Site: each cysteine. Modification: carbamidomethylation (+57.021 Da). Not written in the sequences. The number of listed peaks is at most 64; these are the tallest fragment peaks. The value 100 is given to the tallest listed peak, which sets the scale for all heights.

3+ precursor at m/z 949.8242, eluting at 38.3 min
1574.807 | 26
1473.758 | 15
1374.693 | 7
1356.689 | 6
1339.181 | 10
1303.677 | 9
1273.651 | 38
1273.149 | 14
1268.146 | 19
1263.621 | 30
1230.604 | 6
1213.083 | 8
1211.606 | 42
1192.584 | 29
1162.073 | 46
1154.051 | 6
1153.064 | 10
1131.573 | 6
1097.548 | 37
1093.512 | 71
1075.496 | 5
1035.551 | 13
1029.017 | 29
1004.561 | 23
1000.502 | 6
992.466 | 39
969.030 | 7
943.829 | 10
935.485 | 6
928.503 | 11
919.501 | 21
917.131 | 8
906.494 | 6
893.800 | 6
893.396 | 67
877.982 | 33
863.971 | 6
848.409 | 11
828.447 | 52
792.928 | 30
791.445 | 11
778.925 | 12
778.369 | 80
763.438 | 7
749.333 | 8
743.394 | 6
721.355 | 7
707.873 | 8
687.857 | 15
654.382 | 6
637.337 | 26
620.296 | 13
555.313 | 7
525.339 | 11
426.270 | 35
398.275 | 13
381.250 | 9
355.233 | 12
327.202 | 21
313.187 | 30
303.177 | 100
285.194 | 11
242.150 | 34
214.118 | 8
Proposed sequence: VAAALVEHGRPGDTPIAVTVDGTTTDQR, 0.99
Elemental formula: C120H199N37O43 | Backbone bonds with an ion: 20 of 27 | From protein: Uroporphyrin-III C-methyltransferase (hemD, Q0RS15) | Position in protein: 251-278 | Order not shown by the fragments: V1-A2, P11-D13, P15-I16, T24-D26, Q27-R28
Identified fragments: 303.177 y2, 620.296 y5, 721.355 y6, 778.369 y7, 893.396 y8, 992.466 y9, 1093.512 y10, 1192.584 y11, 1263.621 y12, 1473.758 y14, 1574.807 y15, 1000.502 y19(2+), 1029.017 y20(2+), 1097.548 y21(2+), 1162.073 y22(2+), 1211.606 y23(2+), 1268.146 y24(2+), 1303.677 y25(2+), 1339.181 y26(2+), 242.150 b3, 313.187 b4, 426.270 b5, 525.339 b6, 654.382 b7, 791.445 b8, 1004.561 b10, 1273.651 b13, 637.337 b13(2+), 687.857 b14(2+), 792.928 b16(2+), 828.447 b17(2+), 877.982 b18(2+), 928.503 b19(2+), 1035.551 b21(2+), 1273.149 b26(2+), 1075.496 y10-H2O, 1153.064 y22-H2O(2+), 1356.689 b14-H2O, 919.501 b19-H2O(2+), 969.030 b20-H2O(2+), 285.194 a4, 398.275 a5, 943.829 prec-H2O(3+), 214.118 int(AAA), 327.202 int(AAAL), 355.233 int(AALV), 381.250 int(PIAV)

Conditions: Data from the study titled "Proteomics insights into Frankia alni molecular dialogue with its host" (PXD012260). Taxonomy: Frankia alni ACN14a. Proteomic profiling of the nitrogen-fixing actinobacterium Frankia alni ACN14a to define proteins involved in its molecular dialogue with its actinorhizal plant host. Recorded for this sample: strain: ACN14a. Peptides were generated by digestion with trypsin. MS instrument: Q Exactive.